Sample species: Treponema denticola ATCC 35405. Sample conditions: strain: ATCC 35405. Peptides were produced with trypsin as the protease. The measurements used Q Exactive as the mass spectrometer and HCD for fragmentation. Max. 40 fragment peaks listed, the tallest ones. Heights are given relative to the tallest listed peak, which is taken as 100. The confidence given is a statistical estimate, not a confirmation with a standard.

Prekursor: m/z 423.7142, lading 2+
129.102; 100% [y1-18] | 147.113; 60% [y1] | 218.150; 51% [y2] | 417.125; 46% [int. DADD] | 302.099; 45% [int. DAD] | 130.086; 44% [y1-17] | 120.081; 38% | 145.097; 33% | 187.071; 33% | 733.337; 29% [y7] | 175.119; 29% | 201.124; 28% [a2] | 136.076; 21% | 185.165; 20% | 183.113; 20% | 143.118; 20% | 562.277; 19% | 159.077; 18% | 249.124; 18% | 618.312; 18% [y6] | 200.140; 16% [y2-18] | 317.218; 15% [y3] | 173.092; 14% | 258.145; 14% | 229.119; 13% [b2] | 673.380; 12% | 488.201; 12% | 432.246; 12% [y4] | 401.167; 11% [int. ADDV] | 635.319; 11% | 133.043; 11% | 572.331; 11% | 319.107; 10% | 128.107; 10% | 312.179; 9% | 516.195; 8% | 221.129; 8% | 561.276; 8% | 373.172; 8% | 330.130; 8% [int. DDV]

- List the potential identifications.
  IDADDVAK (99%)